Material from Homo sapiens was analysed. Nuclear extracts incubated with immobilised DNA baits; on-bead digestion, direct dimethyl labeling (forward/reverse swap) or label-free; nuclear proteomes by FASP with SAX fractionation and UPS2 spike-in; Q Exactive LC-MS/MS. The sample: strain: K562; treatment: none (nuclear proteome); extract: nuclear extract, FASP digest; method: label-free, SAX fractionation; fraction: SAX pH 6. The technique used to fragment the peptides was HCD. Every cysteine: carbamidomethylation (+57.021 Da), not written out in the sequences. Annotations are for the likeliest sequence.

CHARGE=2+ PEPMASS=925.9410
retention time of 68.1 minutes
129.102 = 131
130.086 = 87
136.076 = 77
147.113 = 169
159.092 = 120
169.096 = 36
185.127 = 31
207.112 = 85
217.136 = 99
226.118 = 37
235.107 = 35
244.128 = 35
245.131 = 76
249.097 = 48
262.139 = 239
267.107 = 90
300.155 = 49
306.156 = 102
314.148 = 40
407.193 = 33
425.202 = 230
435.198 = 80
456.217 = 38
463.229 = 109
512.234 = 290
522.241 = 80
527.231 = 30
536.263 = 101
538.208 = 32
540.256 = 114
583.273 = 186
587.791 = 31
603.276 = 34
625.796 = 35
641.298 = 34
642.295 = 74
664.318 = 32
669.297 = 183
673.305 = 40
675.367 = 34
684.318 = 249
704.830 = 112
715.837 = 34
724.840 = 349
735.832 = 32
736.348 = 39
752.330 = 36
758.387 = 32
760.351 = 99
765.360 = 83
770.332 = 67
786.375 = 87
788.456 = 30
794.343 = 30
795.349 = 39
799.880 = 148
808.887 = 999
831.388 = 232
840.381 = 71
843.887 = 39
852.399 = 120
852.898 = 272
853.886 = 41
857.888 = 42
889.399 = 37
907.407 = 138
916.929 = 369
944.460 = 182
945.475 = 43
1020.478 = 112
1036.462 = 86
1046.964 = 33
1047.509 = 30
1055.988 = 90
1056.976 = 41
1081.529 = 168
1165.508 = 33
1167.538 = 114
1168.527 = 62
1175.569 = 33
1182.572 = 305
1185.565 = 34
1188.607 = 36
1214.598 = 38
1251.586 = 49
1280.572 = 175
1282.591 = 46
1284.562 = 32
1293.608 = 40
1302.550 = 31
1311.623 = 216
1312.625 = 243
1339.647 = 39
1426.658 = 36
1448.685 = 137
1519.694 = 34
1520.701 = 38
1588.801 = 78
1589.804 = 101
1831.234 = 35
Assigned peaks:
147.113: y1 +K
262.139: y2 +D
425.202: y3 +Y
512.234: y4 +S
583.273: y5 +A
684.318: y6 +T
831.388: y7 +F
944.460: y8 +L
1081.529: y9 +H
1182.572: y10 +T
1311.623: y11 +E
1448.685: y12 +H
724.840: y12²⁺
1519.694: y13 +A
760.351: y13²⁺
808.887: y14²⁺ +P
852.399: y15²⁺ +S
235.107: b2 +FS
540.256: b5 +PAH
669.297: b6 +E
770.332: b7 +T
907.407: b8 +H
1020.478: b9 +L
1167.538: b10 +F
1339.647: b12 +TA
1426.658: b13 +S
852.898: b15²⁺ +YD
129.102: y1-H2O
130.086: y1-NH3
244.128: y2-H2O
407.193: y3-H2O
1293.608: y11-H2O
715.837: y12-H2O²⁺
799.880: y14-H2O²⁺
314.148: b3-H2O
522.241: b5-H2O
752.330: b7-H2O
889.399: b8-H2O
625.796: b11-H2O²⁺
704.830: b13-H2O²⁺
786.375: b14-H2O²⁺
843.887: b15-H2O²⁺
207.112: a2
641.298: a6
916.929: precursor-H2O²⁺
169.096: internal PA
249.097: internal HE-H2O
267.107: internal HE
306.156: internal PAH
435.198: internal PAHE
673.305: internal PAHETH
136.076: imm. Y
1312.625: y11+i
1520.701: y13+i
Proposed sequence: FSPAHETHLFTASYDK 0.99
Mods: none; Molecular formula: C85H119N21O26; Calculated monoisotopic mass: 1849.8635 Da; Share of listed intensity explained: 75%; Protein match: Leucine-rich repeat and WD repeat-containing protein 1 (LRWD1, Q9UFC0); Taxon: Homo sapiens; Observed mass: 1849.867 Da